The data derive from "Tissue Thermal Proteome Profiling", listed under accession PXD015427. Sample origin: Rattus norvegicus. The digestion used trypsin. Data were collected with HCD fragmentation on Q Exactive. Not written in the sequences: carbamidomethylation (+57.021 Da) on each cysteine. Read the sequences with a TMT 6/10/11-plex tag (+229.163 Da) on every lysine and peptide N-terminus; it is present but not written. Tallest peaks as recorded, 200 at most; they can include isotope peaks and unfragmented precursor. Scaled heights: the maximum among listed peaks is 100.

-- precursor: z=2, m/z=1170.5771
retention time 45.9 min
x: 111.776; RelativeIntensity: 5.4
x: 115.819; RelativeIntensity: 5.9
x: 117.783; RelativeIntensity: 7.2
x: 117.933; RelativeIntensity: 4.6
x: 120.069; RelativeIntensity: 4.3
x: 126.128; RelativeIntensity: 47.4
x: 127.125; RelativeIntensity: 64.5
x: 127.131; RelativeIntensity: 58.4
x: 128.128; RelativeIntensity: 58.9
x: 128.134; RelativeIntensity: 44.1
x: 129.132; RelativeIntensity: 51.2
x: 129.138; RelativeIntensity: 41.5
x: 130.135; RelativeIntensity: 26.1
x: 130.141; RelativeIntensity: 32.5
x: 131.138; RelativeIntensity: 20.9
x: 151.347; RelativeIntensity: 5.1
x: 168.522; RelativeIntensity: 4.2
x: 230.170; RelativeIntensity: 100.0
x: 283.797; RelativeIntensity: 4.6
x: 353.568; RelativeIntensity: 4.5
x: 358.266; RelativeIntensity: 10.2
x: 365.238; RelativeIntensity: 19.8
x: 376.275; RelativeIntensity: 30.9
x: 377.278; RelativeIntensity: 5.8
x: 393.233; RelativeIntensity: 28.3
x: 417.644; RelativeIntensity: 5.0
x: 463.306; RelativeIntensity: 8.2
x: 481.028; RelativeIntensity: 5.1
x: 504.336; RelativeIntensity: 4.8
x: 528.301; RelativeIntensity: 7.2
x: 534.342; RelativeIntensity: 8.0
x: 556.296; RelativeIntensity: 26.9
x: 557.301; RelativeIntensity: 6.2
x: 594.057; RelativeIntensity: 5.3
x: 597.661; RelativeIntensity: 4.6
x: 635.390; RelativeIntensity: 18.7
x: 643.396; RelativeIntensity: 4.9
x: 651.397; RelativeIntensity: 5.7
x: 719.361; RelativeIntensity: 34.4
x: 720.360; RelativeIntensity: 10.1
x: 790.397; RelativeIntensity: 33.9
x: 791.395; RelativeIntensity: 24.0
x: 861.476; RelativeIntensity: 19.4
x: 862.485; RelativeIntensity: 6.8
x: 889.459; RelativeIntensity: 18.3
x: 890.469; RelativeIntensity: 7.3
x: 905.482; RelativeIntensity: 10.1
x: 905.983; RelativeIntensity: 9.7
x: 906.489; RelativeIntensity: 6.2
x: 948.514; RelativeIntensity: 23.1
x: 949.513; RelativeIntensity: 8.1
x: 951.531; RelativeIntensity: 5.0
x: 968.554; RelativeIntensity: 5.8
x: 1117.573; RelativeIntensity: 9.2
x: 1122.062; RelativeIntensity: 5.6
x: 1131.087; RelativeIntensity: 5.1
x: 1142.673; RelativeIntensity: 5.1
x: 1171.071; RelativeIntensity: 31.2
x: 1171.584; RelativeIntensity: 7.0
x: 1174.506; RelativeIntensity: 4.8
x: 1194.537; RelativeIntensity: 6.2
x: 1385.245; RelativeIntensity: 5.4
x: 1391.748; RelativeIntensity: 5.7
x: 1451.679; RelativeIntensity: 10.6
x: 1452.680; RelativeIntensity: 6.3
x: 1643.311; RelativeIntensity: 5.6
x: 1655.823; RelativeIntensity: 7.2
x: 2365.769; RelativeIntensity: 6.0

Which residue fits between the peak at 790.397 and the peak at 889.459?
Taking the difference yields 99.062, in agreement with valine (V), residue mass 99.068.

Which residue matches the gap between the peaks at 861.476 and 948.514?
The residue matching the gap of 87.038 is serine (S), residue mass 87.032.

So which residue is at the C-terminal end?
K (lysine).

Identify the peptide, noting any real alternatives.
YYYAVVECDSPETASK
Estimated probability: 99%
Other candidates: none

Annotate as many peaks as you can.
126.128 reporter ion; 127.125 reporter ion; 127.131 reporter ion; 128.128 reporter ion; 128.134 reporter ion; 129.132 reporter ion; 129.138 reporter ion; 130.135 reporter ion; 130.141 reporter ion; 131.138 reporter ion; 230.170 intact tag; 358.266 y1-H2O; 365.238 a1; 376.275 y1; 377.278 y1+i; 393.233 b1; 463.306 y2; 528.301 a2; 534.342 y3; 556.296 b2; 557.301 b2+i; 635.390 y4; 719.361 b3; 720.360 b3+i; 790.397 b4; 791.395 b4+i; 861.476 y6; 862.485 y6+i; 889.459 b5; 890.469 b5+i; 948.514 y7; 949.513 y7+i; 1117.573 b7; 1451.679 y11; 1452.680 y11+i

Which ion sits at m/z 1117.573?
Peak m/z 1117.573 -> b7: the first 7 residues (YYYAVVE), charge 1+.